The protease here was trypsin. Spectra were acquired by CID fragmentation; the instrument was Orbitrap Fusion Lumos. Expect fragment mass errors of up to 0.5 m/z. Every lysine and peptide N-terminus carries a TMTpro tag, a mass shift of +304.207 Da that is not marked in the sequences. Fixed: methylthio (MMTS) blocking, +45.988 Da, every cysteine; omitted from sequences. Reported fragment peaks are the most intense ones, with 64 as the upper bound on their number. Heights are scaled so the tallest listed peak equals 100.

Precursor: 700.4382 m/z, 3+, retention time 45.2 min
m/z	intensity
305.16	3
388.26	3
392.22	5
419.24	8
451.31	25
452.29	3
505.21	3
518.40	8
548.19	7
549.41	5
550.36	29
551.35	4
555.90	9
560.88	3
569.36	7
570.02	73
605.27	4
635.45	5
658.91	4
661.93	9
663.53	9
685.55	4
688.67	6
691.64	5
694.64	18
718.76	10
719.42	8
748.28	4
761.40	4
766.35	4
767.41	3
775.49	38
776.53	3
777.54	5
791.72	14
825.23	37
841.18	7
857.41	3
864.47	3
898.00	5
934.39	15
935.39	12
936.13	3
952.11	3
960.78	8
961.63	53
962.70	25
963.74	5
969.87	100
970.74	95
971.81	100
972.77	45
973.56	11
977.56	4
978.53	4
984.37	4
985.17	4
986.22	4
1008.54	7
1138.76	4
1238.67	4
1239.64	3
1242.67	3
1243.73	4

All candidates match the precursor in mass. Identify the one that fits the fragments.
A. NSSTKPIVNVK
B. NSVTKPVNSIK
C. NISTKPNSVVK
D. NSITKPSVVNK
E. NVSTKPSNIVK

Option: E; peptide: NVSTKPSNIVK. Per candidate, the matched b and y ions number 9 for A, 10 for B, 6 for C, 5 for D and 18 for E.

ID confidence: 99%
Peak annotations: 419.24 (b1) | 451.31 (y1) | 452.29 (y1+i) | 518.40 (b2) | 550.36 (y2) | 551.35 (y2+i) | 570.02 (b5^2) | 605.27 (b3) | 661.93 (b7^2) | 663.53 (y3) | 694.64 (parent-H2O^3) | 718.76 (b8^2) | 775.49 (b9^2) | 777.54 (y4) | 791.72 (y9^2) | 825.23 (b10^2) | 841.18 (y10^2) | 864.47 (y5) | 961.63 (y6) | 962.70 (y6+i) | 1138.76 (b5)